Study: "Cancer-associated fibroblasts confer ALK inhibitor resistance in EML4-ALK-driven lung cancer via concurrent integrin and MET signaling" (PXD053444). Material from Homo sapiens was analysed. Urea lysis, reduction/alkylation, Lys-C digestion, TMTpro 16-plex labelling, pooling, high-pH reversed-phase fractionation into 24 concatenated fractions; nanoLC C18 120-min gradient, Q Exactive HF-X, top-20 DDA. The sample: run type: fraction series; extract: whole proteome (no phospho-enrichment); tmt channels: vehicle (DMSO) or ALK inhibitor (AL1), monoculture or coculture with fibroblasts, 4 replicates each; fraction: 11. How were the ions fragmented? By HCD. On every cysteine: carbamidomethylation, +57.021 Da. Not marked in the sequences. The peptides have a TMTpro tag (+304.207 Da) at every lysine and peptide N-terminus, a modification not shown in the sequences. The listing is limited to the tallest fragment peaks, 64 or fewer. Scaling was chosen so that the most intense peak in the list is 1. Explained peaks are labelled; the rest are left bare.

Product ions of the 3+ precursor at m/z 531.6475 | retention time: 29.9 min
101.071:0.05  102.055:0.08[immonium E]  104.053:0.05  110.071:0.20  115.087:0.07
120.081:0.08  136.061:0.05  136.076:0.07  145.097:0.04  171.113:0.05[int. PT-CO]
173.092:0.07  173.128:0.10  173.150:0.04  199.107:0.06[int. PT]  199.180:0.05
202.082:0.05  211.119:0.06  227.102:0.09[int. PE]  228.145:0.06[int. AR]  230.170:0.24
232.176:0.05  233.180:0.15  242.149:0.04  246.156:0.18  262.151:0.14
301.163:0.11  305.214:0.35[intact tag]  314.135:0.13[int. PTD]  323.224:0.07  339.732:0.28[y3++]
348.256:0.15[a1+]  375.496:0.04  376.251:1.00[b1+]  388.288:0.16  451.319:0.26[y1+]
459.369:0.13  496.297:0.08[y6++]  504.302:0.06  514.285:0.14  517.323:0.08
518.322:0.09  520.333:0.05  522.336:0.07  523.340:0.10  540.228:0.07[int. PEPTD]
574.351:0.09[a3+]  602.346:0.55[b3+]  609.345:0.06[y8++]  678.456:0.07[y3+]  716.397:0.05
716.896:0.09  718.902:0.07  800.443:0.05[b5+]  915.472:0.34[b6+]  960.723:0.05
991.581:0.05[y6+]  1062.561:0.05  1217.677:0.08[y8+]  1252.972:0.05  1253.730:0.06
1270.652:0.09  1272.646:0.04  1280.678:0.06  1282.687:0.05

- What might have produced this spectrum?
  APEPTDARK - 0.95